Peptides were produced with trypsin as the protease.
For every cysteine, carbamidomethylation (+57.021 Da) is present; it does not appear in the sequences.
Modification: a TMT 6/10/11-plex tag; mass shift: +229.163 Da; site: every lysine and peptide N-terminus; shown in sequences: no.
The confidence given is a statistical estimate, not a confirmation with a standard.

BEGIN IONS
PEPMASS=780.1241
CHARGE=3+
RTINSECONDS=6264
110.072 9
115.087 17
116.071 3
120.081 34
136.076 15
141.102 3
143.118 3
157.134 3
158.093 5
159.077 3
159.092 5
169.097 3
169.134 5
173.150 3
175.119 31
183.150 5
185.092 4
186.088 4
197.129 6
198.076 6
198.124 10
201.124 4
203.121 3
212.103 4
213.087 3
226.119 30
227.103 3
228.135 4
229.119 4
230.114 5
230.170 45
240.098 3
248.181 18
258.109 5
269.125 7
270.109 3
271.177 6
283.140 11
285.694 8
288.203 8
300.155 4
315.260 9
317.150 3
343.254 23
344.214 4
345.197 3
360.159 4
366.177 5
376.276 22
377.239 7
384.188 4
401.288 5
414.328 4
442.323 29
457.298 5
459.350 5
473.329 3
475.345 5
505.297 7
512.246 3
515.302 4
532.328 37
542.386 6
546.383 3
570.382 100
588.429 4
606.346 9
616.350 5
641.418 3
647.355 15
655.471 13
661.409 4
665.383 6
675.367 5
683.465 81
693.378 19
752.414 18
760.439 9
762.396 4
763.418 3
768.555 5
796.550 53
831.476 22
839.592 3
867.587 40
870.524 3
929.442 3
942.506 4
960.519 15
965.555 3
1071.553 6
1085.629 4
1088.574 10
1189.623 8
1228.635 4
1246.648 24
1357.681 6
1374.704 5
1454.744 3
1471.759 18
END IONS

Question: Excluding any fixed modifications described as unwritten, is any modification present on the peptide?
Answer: No, there is none to report.

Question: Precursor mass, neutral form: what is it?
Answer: A neutral mass of 2337.350 Da follows from (m/z − 1.00728) × 3.

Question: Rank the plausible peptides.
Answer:
1. LVQILAPQGTQEAIDMILR (0.90)

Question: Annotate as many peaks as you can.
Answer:
y1 175.119
y2 288.203
y3 401.288
y4 532.328
y5 647.355
y6 760.439
y7 831.476
y8 960.519
y9 1088.574
y10 1189.623
y11 1246.648
y12 1374.704
y13 1471.759
b1 343.254
b2 442.323
b3 570.382
b4 683.465
b5 796.550
b6 867.587
y1-NH3 158.093
y2-NH3 271.177
y4-NH3 515.302
y8-H2O 942.506
y9-NH3 1071.553
y11-H2O 1228.635
y12-NH3 1357.681
y13-NH3 1454.744
a1 315.260
a2 414.328
a3 542.386
a4 655.471
a5 768.555
a6 839.592
AP-CO internal 141.102
GT internal 159.077
AP internal 169.097
QG internal 186.088
PQ-CO internal 198.124
ID-CO internal 201.124
TQ-H2O internal 212.103
PQ internal 226.119
VQ internal 228.135
ID internal 229.119
TQ internal 230.114
QE-H2O internal 240.098
QE internal 258.109
PQG internal 283.140
AID internal 300.155
IDM internal 360.159
PQGT internal 384.188
PQGTQ internal 512.246
cleaved tag 230.170

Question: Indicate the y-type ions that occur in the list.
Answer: y1, y2, y3, y4, y5, y6, y7, y8, y9, y10, y11, y12 and y13.

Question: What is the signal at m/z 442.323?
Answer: The signal at m/z 442.323 corresponds to b2, namely the first 2 residues (LV), charge 1+.

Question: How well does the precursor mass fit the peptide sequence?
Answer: The error is +9.0 ppm relative to the theoretical m/z of 780.1170.

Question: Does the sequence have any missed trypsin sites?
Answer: The peptide contains none.